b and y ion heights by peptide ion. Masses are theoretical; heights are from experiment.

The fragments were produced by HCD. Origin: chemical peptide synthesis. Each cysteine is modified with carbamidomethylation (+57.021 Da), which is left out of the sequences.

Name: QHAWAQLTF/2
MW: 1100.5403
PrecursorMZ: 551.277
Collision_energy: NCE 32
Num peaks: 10
166.086 100 y1
266.125 12 b2
267.134 41 y2
297.643 7 b5++
337.162 11 b3
594.278 18 b5
722.337 43 b6
835.421 17 b7
836.430 8 y7
936.469 11 b8

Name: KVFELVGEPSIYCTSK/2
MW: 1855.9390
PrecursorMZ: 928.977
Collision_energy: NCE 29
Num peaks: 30
147.113 5 y1
228.171 8 b2
234.145 10 y2
335.193 12 y3
375.239 7 b3
495.223 29 y4
500.279 1 b9++
504.282 9 b4
600.337 3 b11++
617.366 26 b5
658.286 35 y5
716.434 35 b6
761.884 1 b13++
771.371 6 y6
773.456 6 b7
858.403 4 y7
902.498 30 b8
955.455 100 y8
1084.498 15 y9
1086.583 4 b10
1141.519 100 y10
1199.667 8 b11
1240.588 50 y11
1353.672 23 y12
1362.730 6 b12
1482.714 11 y13
1522.761 1 b13
1623.809 2 b14
1629.783 17 y14
1728.851 4 y15

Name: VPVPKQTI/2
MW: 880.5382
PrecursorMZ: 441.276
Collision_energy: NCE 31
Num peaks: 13
132.102 7 y1
197.128 49 b2
233.150 4 y2
293.682 5 y5++
296.197 2 b3
361.208 7 y3
391.742 15 y7++
489.303 5 y4
586.356 100 y5
649.403 1 b6
685.424 14 y6
750.451 1 b7
782.477 7 y7

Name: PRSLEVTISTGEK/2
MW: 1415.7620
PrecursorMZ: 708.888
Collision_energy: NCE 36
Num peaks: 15
147.113 100 y1
254.161 14 b2
333.177 57 y3
392.222 10 b7++
434.225 38 y4
521.257 48 y5
583.320 52 b5
682.388 19 b6
735.388 33 y7
783.436 57 b7
896.520 48 b8
983.552 14 b9
1141.621 14 b11
1163.615 10 y11
1270.664 38 b12

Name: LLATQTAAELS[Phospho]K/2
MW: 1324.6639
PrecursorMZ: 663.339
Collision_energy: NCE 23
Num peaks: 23
147.113 3 y1
227.175 72 b2
298.213 29 b3
314.111 7 y2
399.260 12 b4
427.195 5 y3
464.213 5 y8++
514.737 4 y9++
527.319 11 b5
550.255 15 y10++
556.238 6 y4
606.797 8 y11++
627.275 19 y5
628.366 4 b6
698.312 20 y6
699.404 5 b7
770.441 4 b8
799.360 32 y7
899.483 6 b9
927.418 13 y8
1028.466 50 y9
1099.503 100 y10
1212.587 5 y11

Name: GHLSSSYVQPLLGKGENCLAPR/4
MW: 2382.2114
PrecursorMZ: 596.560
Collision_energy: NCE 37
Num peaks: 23
175.119 37 y1
195.088 38 b2
272.172 30 y2
308.172 23 b3
343.209 25 y3
395.204 16 b4
482.236 13 b5
522.766 22 y9++
551.277 55 y10++
569.268 25 b6
607.819 41 y11++
616.324 15 y5
664.361 14 y12++
712.888 46 y13++
730.366 22 y6
732.331 68 b7
831.400 14 b8
859.409 19 y7
916.431 100 y8
959.458 14 b9
1044.526 15 y9
1101.547 70 y10
1214.631 32 y11